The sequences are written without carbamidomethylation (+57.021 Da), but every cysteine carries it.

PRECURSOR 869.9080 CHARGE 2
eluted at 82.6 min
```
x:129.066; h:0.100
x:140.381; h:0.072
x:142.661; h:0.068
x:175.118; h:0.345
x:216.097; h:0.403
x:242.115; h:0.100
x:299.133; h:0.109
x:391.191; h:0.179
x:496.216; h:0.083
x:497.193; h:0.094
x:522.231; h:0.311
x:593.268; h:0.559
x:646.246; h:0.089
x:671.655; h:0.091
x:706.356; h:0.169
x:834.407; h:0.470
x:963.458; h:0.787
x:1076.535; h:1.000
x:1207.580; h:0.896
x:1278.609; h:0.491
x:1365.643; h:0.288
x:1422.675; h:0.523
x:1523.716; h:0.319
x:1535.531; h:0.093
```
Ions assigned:
mz,ion
175.118,y1+
391.191,y3+
522.231,y4+
593.268,y5+
706.356,y6+
834.407,y7+
963.458,y8+
1076.535,y9+
1207.580,y10+
1278.609,y11+
1365.643,y12+
1422.675,y13+
1523.716,y14+
216.097,b2+
299.133,b3-H2O+
646.246,b7-NH3+
Best hit: TNTGSAMLEQIAMSER
ID confidence: 0.99
Modifications: none
Precursor mass error: -0.6 ppm
Share of listed intensity explained: 91%
Cleavages seen: 13 of 15
Source protein: Synapsin II (SYN2, A0ABI7WQI1)
Location: 342-357
Organism: Felis catus
Measured neutral mass: 1737.801 Da
Order not shown by the fragments: T1-N2, S14-E15

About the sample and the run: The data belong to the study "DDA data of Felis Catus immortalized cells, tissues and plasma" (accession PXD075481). Organism(s): Felis catus. Conditions of this sample: material: brain tissue; health: healthy. Proteolysis was carried out with trypsin. Setup: Q Exactive HF, HCD.